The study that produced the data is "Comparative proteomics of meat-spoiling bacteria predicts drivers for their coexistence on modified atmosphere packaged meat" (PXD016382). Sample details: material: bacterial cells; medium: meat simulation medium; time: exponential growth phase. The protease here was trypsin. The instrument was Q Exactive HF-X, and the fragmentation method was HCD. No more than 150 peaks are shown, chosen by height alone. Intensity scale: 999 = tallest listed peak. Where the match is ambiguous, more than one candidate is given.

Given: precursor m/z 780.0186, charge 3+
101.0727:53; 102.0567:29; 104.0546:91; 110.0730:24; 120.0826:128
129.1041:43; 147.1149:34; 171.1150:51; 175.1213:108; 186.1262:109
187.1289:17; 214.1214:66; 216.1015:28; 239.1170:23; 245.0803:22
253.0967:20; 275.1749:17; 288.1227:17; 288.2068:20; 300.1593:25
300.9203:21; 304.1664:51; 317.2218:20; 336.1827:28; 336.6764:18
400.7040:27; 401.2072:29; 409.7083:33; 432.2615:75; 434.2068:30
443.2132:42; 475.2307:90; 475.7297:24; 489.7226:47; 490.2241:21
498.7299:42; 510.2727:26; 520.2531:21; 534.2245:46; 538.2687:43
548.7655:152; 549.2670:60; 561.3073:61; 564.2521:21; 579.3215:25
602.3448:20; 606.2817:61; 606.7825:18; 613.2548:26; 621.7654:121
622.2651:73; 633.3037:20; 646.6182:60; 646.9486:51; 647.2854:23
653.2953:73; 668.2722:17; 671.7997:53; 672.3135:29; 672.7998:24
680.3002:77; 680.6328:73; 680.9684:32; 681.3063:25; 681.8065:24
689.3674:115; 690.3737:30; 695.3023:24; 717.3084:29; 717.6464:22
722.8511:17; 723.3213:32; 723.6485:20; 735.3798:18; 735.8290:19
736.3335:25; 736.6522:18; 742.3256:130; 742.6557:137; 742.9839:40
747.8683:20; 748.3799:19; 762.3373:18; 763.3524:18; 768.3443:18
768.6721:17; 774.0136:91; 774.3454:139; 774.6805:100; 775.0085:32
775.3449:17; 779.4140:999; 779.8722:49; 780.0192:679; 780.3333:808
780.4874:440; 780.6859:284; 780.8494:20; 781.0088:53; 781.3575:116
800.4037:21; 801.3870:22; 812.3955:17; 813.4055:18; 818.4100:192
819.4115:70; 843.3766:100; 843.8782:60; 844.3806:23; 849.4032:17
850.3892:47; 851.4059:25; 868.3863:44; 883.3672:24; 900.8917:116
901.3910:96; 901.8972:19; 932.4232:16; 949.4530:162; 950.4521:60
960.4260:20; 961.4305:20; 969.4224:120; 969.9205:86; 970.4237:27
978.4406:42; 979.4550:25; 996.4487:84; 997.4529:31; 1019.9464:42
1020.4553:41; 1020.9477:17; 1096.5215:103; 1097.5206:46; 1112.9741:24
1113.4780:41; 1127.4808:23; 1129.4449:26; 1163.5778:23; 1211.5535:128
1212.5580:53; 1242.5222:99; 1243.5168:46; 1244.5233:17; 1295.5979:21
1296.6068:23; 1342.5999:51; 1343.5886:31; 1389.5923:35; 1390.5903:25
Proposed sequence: IGETHDGASQMDFMEQEKER
Confidence in the match: secure, 99%
Formula: C95H148N28O37S2; Share of listed intensity explained: 58%; Bond coverage: 17 of 19; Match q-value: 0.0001; Observed mass: 2337.034 Da; Order not shown by the fragments: G7-S9
Fragment annotation: 101.07 (imm(Q)), 102.06 (imm(E)), 104.05 (imm(M)), 110.07 (imm(H)), 120.08 (imm(F)), 171.12 (b2), 175.12 (y1), 216.10 (internal SQ), 239.12 (internal TH), 253.10 (internal HD), 288.12 (internal GET), 300.16 (b3), 304.17 (y2), 336.18 (y5-H2O^2+), 336.68 (y5-NH3^2+), 400.70 (y6-H2O^2+), 401.21 (b4), 409.71 (y6^2+), 432.26 (y3), 475.23 (y7^2+), 475.73 (y7^2+ M+1), 489.72 (b10-H2O^2+), 490.22 (b10-H2O^2+ M+1), 498.73 (b10^2+), 510.27 (a5), 520.25 (b5-H2O), 538.27 (b5), 548.77 (y8^2+), 549.27 (y8^2+ M+1), 561.31 (y4), 564.25 (b11^2+), 606.28 (y9^2+), 606.78 (y9^2+ M+1), 613.25 (b12-NH3^2+), 621.77 (b12^2+), 622.27 (b12^2+ M+1), 653.30 (b6), 671.80 (y10^2+), 680.30 (y17^3+), 680.63 (y17^3+ M+1), 680.97 (y17^3+ M+2), 681.31 (y17^3+ M+3), 689.37 (y5), 690.37 (y5 M+1), 695.30 (b13^2+), 735.83 (y11^2+), 736.33 (y11^2+ M+1), 742.33 (y19^3+), 742.66 (y19^3+ M+1), 742.98 (y19^3+ M+2), 763.35 (b8-H2O), 774.01 (parent-H2O^3+), 774.35 (parent-H2O^3+ M+1), 774.68 (parent-H2O^3+ M+2), 775.01 (parent-H2O^3+ M+3), 780.02 (parent^3+), 800.40 (y6-H2O), 801.39 (y6-NH3), 818.41 (y6), 819.41 (y6 M+1), 843.38 (y14^2+), 843.88 (y14^2+ M+1), 844.38 (y14^2+ M+2), 868.39 (b9), 900.89 (y15^2+), 901.39 (y15^2+ M+1), 901.90 (y15^2+ M+2), 932.42 (y7-NH3), 949.45 (y7), 950.45 (y7 M+1), 960.43 (y16-H2O^2+), 969.42 (y16^2+), 969.92 (y16^2+ M+1), 970.42 (y16^2+ M+2), 978.44 (b10-H2O), 996.45 (b10), 997.45 (b10 M+1), 1019.95 (y17^2+), 1020.46 (y17^2+ M+1), 1096.52 (y8), 1097.52 (y8 M+1), 1112.97 (y19^2+), 1113.48 (y19^2+ M+1), 1211.55 (y9), 1212.56 (y9 M+1), 1242.52 (b12), 1243.52 (b12 M+1), 1244.52 (b12 M+2), 1342.60 (y10), 1389.59 (b13), 1390.59 (b13 M+1)